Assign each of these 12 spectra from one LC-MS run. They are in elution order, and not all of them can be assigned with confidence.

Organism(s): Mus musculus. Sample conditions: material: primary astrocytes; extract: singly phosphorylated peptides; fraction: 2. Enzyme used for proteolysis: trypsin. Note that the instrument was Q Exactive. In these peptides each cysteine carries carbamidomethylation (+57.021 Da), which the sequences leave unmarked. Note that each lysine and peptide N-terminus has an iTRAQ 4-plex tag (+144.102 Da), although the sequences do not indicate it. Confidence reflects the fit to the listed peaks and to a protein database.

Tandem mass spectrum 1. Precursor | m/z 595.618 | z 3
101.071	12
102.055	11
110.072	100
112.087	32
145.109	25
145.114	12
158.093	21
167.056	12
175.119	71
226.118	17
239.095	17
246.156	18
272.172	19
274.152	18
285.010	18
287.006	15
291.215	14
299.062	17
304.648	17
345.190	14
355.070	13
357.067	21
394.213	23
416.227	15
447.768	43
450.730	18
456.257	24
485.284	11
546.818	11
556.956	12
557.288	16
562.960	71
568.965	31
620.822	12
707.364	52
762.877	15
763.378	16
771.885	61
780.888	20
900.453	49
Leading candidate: EAASQRPLSSS[Phospho]ASNR
Probability correct: 35%
Competing matches: EAASQRPLSS[Phospho]SASNR (30%); EAASQRPLS[Phospho]SSASNR (20%)
Protein: E3 ubiquitin-protein ligase HECTD1 (Hectd1, Q69ZR2) | Measured neutral mass: 1783.832 Da
Explained peaks (top candidate): 101.071 imm Q; 102.055 imm E; 112.087 imm R-NH3; 145.109 whole tag; 158.093 y1-NH3; 175.119 y1; 246.156 a1; 274.152 b1; 345.190 b2; 394.213 b6++; 416.227 b3; 450.730 y9-H3PO4++; 562.960 precursor-H3PO4+++; 620.822 b11-H3PO4++; 707.364 y14-H3PO4++; 900.453 y9-H3PO4

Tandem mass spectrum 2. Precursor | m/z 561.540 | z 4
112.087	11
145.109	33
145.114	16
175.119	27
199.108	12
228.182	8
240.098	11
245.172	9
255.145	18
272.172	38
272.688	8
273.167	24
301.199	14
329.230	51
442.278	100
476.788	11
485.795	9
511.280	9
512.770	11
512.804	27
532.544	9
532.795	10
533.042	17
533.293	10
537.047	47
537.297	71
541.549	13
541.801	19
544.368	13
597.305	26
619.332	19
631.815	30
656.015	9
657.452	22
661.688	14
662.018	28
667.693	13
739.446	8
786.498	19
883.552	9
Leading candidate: QQSSSSKGDS[Phospho]PELKPR
Probability correct: 95%
Cleavages seen: 9 of 15 | Protein: Disabled homolog 2-interacting protein (Dab2ip, Q3UHC7) | Measured neutral mass: 2242.131 Da | Order taken from the database: Q2-K7, G8-D9
Explained peaks: 112.087 imm R-NH3; 145.109 whole tag; 175.119 y1; 245.172 a1; 255.145 y2-NH3; 272.172 y2; 272.688 y3++; 273.167 b1; 329.230 y4++; 442.278 y6++; 476.788 y7-H3PO4++; 511.280 b7++; 537.047 precursor-H3PO4++++; 537.297 precursor-H3PO4++++ M+1; 544.368 y3; 597.305 b9++; 631.815 b10-H3PO4++; 657.452 y4; 786.498 y5; 883.552 y6

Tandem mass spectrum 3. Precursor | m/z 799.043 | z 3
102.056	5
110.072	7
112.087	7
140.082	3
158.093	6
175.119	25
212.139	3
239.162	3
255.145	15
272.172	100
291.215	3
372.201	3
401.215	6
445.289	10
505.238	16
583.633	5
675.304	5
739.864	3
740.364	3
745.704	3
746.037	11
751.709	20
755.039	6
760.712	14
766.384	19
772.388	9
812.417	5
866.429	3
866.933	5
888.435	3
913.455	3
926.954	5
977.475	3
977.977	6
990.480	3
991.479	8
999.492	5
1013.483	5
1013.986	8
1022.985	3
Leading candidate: GTSDTS[Phospho]PRRPQVSGSGAEEPR
Probability correct: 45%
Competing matches: GTSDTSPRRPQVSGS[Phospho]GAEEPR (20%); GTSDTSPRRPQVS[Phospho]GSGAEEPR (20%); GTSDT[Phospho]SPRRPQVSGSGAEEPR (10%)
Protein: FH2 domain-containing protein 1 (Fhdc1, Q3ULZ2) | Measured neutral mass: 2394.107 Da
Explained peaks (top candidate): 102.056 imm E; 112.087 imm R-NH3; 158.093 y1-NH3; 175.119 y1; 255.145 y2-NH3; 272.172 y2; 372.201 b3-H2O; 401.215 y3; 505.238 b4; 675.304 b6-H3PO4; 766.384 precursor-H3PO4+++; 1013.483 b19-H3PO4++; 1013.986 b19-H3PO4++ M+1

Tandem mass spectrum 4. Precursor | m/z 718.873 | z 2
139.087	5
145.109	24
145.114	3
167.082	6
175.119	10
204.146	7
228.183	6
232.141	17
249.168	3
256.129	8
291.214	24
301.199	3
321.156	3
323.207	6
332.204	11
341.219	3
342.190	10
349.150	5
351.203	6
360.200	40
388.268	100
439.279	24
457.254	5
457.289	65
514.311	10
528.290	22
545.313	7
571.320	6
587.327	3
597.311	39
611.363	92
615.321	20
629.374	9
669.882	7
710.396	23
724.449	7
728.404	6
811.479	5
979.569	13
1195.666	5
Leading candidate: SQPASIPGS[Phospho]PK
Probability correct: 99%
Cleavages seen: 8 of 10 | Protein: Pleckstrin homology-like domain family B member 1 (Phldb1, Q6PDH0) | Measured neutral mass: 1435.731 Da | Order taken from the database: P7-S9
Explained peaks: 145.109 whole tag; 204.146 a1; 232.141 b1; 256.129 internal-PAS; 291.214 y1; 332.204 a2; 342.190 b2-H2O; 360.200 b2; 388.268 y2; 457.254 b3; 457.289 y3-H3PO4; 514.311 y4-H3PO4; 528.290 b4; 587.327 a5; 597.311 b5-H2O; 611.363 y5-H3PO4; 615.321 b5; 669.882 precursor-H3PO4++; 710.396 b6-H2O; 724.449 y6-H3PO4; 728.404 b6; 811.479 y7-H3PO4; 979.569 y9-H3PO4

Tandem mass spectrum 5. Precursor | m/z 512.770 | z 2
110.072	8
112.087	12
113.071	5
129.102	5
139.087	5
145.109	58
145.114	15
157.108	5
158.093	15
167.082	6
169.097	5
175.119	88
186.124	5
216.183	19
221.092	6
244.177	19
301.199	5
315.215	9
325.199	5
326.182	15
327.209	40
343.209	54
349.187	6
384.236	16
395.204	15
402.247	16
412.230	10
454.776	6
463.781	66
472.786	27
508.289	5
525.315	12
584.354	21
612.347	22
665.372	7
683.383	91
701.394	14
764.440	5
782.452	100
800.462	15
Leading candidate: VASLS[Phospho]PAR
Probability correct: 99%
Cleavages seen: 5 of 7 | Protein: Synaptopodin (Synpo, Q8CC35) | Measured neutral mass: 1023.525 Da | Order taken from the database: L4-S5, P6-A7
Explained peaks: 112.087 imm R-NH3; 145.109 whole tag; 157.108 y1-H2O; 158.093 y1-NH3; 169.097 internal-PA; 175.119 y1; 216.183 a1; 244.177 b1; 315.215 b2; 325.199 y3-H2O; 326.182 y3-NH3; 343.209 y3; 384.236 b3-H2O; 402.247 b3; 412.230 y4-H3PO4; 463.781 precursor-H3PO4++; 525.315 y5-H3PO4; 584.354 b5-H3PO4; 612.347 y6-H3PO4; 683.383 y7-H3PO4

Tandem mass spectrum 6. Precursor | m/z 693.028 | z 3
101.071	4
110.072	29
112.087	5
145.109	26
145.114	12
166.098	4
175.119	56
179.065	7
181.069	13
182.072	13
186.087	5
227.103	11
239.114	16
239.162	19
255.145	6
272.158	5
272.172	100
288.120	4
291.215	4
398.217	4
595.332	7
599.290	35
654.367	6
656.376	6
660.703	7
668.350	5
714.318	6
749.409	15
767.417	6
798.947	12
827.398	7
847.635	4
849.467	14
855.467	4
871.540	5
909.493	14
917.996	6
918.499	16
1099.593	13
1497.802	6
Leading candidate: HTVGEVIKLDSNGS[Phospho]PR
Probability correct: 90%
Competing matches: HTVGEVIKLDS[Phospho]NGSPR (10%)
Cleavages seen: 5 of 15 | Protein: Serine/threonine-protein kinase Nek1 (Nek1, P51954) | Measured neutral mass: 2076.062 Da | Order taken from the database: H1-E5, K8-S14
Explained peaks (top candidate): 110.072 imm H; 112.087 imm R-NH3; 145.109 whole tag; 175.119 y1; 255.145 y2-NH3; 272.172 y2; 398.217 y4-H3PO4; 599.290 y9++; 656.376 y11-H3PO4++; 668.350 b5; 714.318 y7-H3PO4; 749.409 b6-H2O; 767.417 b6; 798.947 y14-H3PO4++; 827.398 y8-H3PO4; 849.467 y15-H3PO4++; 1099.593 y9-H3PO4

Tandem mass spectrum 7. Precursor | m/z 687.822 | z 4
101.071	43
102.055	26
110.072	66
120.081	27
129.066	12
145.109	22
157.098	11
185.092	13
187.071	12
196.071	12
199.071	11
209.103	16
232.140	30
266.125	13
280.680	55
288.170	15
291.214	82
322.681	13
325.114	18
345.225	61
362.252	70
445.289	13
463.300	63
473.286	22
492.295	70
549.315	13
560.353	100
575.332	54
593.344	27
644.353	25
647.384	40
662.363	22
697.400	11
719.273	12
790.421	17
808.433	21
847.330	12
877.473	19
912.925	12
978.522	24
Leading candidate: SLFTSQSS[Phospho]GEGEAHQTTESPTAK
Probability correct: 60%
Competing matches: SLFTSQS[Phospho]SGEGEAHQTTESPTAK (30%); SLFTS[Phospho]QSSGEGEAHQTTESPTAK (5%)
Protein: Inactive tyrosine-protein kinase PEAK1 (Peak1, Q69Z38) | Measured neutral mass: 2747.259 Da
Explained peaks (top candidate): 101.071 imm Q; 102.055 imm E; 110.072 imm H; 120.081 imm F; 145.109 whole tag; 157.098 internal-SP-CO; 185.092 internal-SP; 187.071 internal-GE; 209.103 internal-AH; 232.140 b1; 266.125 internal-HQ; 280.680 y4++; 291.214 y1; 345.225 b2; 362.252 y2; 445.289 y3-H2O; 463.300 y3; 492.295 b3; 560.353 y4; 575.332 b4-H2O; 593.344 b4; 647.384 y5; 662.363 b5-H2O; 790.421 b6-H2O; 808.433 b6; 877.473 y7; 978.522 y8

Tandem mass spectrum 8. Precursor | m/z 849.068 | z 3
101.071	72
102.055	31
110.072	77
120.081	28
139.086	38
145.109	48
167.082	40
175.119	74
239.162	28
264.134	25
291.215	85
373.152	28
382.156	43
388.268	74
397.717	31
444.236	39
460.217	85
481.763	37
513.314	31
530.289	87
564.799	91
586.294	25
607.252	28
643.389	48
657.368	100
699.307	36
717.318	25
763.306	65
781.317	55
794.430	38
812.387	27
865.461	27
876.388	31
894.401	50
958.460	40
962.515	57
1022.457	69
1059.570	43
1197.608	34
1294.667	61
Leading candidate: EADM[Oxidation]SSIQIPSS[Phospho]PPAHGSPQLR
Probability correct: 90%
Competing matches: EADM[Oxidation]SSIQIPS[Phospho]SPPAHGSPQLR (5%)
Cleavages seen: 12 of 21 | Protein: Serine/threonine-protein phosphatase 6 regulatory subunit 1 (Ppp6r1, Q7TSI3) | Measured neutral mass: 2544.182 Da | Order taken from the database: E1-D3, I9-S12, G17-S18, P19-L21
Explained peaks (top candidate): 101.071 imm Q; 102.055 imm E; 110.072 imm H; 145.109 whole tag; 175.119 y1; 397.717 y7++; 460.217 b3; 481.763 y9++; 513.314 y4; 530.289 y10++; 564.799 y11-H3PO4++; 607.252 b4; 657.368 y6; 717.318 b6-CH4SO; 763.306 b6-H2O; 781.317 b6; 794.430 y7; 865.461 y8; 876.388 b7-H2O; 894.401 b7; 958.460 b8-CH4SO; 962.515 y9; 1022.457 b8; 1059.570 y10

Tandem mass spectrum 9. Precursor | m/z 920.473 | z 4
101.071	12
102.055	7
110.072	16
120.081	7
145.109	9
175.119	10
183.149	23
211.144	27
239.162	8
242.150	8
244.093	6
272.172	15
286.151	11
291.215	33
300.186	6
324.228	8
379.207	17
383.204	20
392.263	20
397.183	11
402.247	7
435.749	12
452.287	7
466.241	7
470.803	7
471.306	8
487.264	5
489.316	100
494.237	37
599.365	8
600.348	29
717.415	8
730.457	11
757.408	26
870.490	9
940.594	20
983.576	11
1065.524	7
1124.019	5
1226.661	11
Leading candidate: RGAAAADLLSSS[Phospho]PESQHGGTQPPGGGQPLLQPTK
Probability correct: 50%
Competing matches: RGAAAADLLSS[Phospho]SPESQHGGTQPPGGGQPLLQPTK (15%); RGAAAADLLS[Phospho]SSPESQHGGTQPPGGGQPLLQPTK (10%); RGAAAADLLSSSPES[Phospho]QHGGTQPPGGGQPLLQPTK (10%); something unlisted (15%)
Measured neutral mass: 3677.863 Da
Explained peaks (top candidate): 101.071 imm Q; 102.055 imm E; 110.072 imm H; 145.109 whole tag; 183.149 internal-PL-CO; 211.144 internal-PL; 242.150 internal-LQ; 291.215 y1; 300.186 y4-H2O++; 324.228 internal-PLL; 379.207 b7++; 392.263 y2; 397.183 internal-PGGGQ; 435.749 b8++; 452.287 internal-QPLL; 470.803 y7++; 471.306 y3-H2O; 489.316 y3; 494.237 internal-PPGGGQ; 599.365 y4-H2O; 600.348 y4-NH3; 717.415 y13++; 730.457 y5; 757.408 b7; 870.490 b8; 940.594 y7; 983.576 b9; 1226.661 b12-H3PO4

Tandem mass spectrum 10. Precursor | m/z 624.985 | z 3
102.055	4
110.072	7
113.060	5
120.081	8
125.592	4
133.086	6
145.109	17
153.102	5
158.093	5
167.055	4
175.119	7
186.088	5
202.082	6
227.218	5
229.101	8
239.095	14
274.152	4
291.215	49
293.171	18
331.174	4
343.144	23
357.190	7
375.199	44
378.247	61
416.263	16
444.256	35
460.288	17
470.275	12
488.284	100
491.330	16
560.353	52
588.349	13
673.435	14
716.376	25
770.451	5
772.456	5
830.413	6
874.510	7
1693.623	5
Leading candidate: ETIPMNASNLS[Phospho]LSK
Probability correct: 99%
Cleavages seen: 8 of 13 | Protein: Tumor necrosis factor receptor superfamily member 6 (Fas, P25446) | Measured neutral mass: 1871.933 Da | Order taken from the database: P4-M5, A7-S11
Explained peaks: 102.055 imm E; 145.109 whole tag; 158.093 internal-NA-CO; 186.088 internal-NA; 202.082 internal-SN; 229.101 internal-PM; 274.152 b1; 291.215 y1; 343.144 internal-PMN; 357.190 b2-H2O; 375.199 b2; 378.247 y2; 460.288 a3; 470.275 b3-H2O; 488.284 b3; 491.330 y3; 560.353 y4-H3PO4; 673.435 y5-H3PO4; 716.376 b5; 830.413 b6; 874.510 y7-H3PO4

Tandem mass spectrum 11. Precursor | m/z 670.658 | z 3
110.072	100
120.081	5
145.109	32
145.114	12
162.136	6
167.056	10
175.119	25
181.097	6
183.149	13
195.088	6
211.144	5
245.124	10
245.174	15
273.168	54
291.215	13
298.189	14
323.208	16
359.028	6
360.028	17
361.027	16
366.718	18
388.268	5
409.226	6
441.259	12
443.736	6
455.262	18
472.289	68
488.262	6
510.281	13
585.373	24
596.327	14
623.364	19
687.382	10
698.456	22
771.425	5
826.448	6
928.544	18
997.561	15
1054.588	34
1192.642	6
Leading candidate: QPAS[Phospho]LHGS[Phospho]TELLPLSR
Probability correct: 90%
Competing matches: QPAS[Phospho]LHGST[Phospho]ELLPLSR (5%)
Cleavages seen: 7 of 15 | Protein: Rab GTPase-binding effector protein 2 (Rabep2, Q91WG2) | Measured neutral mass: 2008.952 Da | Order taken from the database: P2-A3, S4-S8, T9-E10, P13-S15
Explained peaks (top candidate): 110.072 imm H; 145.109 whole tag; 175.119 y1; 183.149 internal-LP-CO; 195.088 internal-HG; 211.144 internal-LP; 245.124 y2-NH3; 245.174 a1; 273.168 b1; 409.226 b7-H3PO4++; 441.259 b3; 455.262 y4-NH3; 472.289 y4; 510.281 b4-H3PO4; 585.373 y5; 596.327 y11-H3PO4++; 623.364 b5-H3PO4; 698.456 y6; 928.544 y8; 997.561 y9-H3PO4; 1054.588 y10-H3PO4

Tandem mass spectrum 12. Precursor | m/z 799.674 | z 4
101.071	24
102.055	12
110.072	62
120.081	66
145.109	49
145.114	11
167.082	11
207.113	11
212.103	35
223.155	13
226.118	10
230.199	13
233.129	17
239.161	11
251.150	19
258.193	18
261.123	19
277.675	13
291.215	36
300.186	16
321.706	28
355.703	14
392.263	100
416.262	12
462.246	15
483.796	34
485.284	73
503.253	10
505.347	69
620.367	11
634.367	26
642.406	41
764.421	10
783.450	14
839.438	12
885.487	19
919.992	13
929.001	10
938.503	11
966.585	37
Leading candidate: LSAS[Phospho]PQEVGKPYLESFQPNLHITK
Probability correct: 98%
Cleavages seen: 7 of 23 | Protein: Reticulon-4 (Rtn4, Q99P72) | Measured neutral mass: 3194.667 Da | Order taken from the database: S2-A3, S4-Q17, P18-L20
Explained peaks: 101.071 imm Q; 102.055 imm E; 110.072 imm H; 120.081 imm F; 145.109 whole tag; 212.103 internal-PN; 223.155 internal-LH-CO; 226.118 internal-PQ; 230.199 a1; 233.129 internal-PY-CO; 251.150 internal-LH; 258.193 b1; 261.123 internal-PY; 291.215 y1; 321.706 y4++; 392.263 y2; 416.262 b3; 462.246 internal-PNLH; 483.796 y7++; 485.284 b4-H3PO4; 503.253 internal-PYLE; 505.347 y3; 634.367 b10-H3PO4++; 642.406 y4; 764.421 b12-H3PO4++; 783.450 internal-PQEVGK; 839.438 b7-H3PO4; 885.487 b14-H3PO4++; 929.001 b15-H3PO4++; 938.503 b8-H3PO4; 966.585 y7